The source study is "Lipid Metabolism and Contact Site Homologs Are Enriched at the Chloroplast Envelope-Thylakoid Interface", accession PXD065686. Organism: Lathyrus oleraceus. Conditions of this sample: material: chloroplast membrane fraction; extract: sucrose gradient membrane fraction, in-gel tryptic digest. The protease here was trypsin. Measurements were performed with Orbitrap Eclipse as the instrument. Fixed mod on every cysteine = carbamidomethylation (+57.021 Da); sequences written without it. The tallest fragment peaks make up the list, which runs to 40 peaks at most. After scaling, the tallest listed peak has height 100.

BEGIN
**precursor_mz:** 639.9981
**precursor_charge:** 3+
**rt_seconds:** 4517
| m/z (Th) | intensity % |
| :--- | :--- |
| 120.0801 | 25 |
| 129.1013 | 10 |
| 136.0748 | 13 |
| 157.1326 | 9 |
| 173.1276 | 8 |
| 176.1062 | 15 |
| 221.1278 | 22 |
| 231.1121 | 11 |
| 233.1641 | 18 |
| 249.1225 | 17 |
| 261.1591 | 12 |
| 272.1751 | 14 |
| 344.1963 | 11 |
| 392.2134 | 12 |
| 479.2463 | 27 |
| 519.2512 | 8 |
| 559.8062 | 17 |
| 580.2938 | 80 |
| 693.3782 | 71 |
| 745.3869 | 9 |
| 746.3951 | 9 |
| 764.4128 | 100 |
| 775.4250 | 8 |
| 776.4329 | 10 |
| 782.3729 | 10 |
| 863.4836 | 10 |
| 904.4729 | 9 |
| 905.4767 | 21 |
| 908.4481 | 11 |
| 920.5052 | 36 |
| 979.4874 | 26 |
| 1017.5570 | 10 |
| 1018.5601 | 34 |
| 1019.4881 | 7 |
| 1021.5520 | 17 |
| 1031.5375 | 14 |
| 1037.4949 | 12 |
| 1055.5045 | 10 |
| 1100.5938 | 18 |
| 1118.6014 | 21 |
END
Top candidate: FTISTYSPTGVAITSSGTK
Confidence: very strong
Alternative assignments: -
Calculated mass: 1916.9731 Da | Explained intensity: 69% | Bonds covered: 10 of 18 | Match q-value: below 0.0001
What each peak is: 392.2134 y4+; 479.2463 y5+ +S; 580.2938 y6+ +T; 693.3782 y7+ +I; 764.4128 y8+ +A; 863.4836 y9+ +V; 920.5052 y10+ +G; 1021.5520 y11+ +T; 1118.6014 y12+ +P; 559.8062 y12++; 249.1225 b2+ +FT; 1055.5045 b10+; 129.1013 y1-H2O+; 1100.5938 y12-H2O+; 231.1121 b2-H2O+; 344.1963 b3-H2O+; 782.3729 b7-H2O+; 1037.4949 b10-H2O+; 221.1278 a2+; 120.0801 immonium F; 136.0748 immonium Y